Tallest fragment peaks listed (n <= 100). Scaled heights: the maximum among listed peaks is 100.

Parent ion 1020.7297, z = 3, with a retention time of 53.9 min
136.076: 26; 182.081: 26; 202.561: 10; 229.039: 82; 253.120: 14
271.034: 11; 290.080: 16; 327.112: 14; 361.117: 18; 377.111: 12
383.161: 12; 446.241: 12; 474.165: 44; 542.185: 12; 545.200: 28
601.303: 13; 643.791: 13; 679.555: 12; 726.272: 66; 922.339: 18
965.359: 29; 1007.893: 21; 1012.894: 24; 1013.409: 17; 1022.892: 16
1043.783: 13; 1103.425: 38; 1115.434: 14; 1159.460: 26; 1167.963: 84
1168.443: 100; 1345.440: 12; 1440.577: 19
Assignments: Imm-Y at 136.076 | y1 at 182.081 | y2 at 253.120 | int(C[+57.0215]E) at 290.080 | int(C[+57.0215]EA) at 361.117 | int(TC[+57.0215]D) at 377.111 | int(EPSC[+57.0215]) at 474.165 | y4 at 542.185 | int(PSC[+57.0215]EA) at 545.200 | y6 at 726.272 | b17++ at 965.359 | b18-H2O++ at 1012.894 | b18-NH3++ at 1013.409 | b19++ at 1103.425 | b9 at 1115.434 | b20-NH3++ at 1159.460 | b20++ at 1167.963
Peptide matches:
1. KC[+57.0215]TC[+57.0215]DETGYSGATC[+57.0215]HNSIYEPSC[+57.0215]EAY (90%)
Mods: carbamidomethylation on C2, carbamidomethylation on C4, carbamidomethylation on C14 and carbamidomethylation on C23; Chemical formula: C124H182N34O49S4; Calculated mass: 3059.1678 Da; Precursor mass error: -0.2 ppm; Share of listed intensity explained: 57%; Backbone bonds with an ion: 7 of 25; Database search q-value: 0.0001; Protein: Contactin-associated protein-like 2 (CNTNAP2, Q9UHC6); Residues: 577-602; Taxon: Homo sapiens; Order not shown by the fragments: K1-Y9, S10-S17, I18-Y19, P21-S22, C23-E24

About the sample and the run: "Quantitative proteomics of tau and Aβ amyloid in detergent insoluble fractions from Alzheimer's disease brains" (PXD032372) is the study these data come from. The sample was taken from Homo sapiens. Sample conditions: material: frontal cortex; clinical group: Alzheimer's disease. The digestion used Lys-N. Which instrument and fragmentation? Orbitrap Eclipse and HCD.